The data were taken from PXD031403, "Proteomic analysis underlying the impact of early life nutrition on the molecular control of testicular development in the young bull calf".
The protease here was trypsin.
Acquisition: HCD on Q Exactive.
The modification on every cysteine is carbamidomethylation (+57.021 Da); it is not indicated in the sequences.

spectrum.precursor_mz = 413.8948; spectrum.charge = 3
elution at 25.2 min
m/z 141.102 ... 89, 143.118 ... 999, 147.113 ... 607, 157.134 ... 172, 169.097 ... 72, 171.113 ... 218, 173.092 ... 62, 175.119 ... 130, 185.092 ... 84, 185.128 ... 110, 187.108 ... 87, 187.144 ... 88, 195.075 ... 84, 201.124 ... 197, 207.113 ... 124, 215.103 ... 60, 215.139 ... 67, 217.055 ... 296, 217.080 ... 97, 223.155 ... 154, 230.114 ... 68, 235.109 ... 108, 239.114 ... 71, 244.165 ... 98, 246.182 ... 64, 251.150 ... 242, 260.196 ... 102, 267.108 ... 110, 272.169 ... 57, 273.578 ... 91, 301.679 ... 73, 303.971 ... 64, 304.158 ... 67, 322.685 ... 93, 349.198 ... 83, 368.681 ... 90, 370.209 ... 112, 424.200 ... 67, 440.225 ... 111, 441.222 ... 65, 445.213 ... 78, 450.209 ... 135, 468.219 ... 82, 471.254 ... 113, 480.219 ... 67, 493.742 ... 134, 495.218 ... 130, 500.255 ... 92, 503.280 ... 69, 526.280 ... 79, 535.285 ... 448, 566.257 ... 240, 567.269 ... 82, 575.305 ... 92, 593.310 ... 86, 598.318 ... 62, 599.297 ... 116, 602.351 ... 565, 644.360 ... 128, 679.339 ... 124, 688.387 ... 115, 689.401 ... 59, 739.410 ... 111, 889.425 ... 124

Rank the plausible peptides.
GLGATTHPTASVK
Confidence: firm, 99%

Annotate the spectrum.
y1 at 147.113; y2 at 246.182; y6 at 602.351; y6^2 at 301.679; y7 at 739.410; y7^2 at 370.209; y9^2 at 471.254; y11^2 at 535.285; b2 at 171.113; y11-H2O^2 at 526.280; a2 at 143.118; GAT internal at 230.114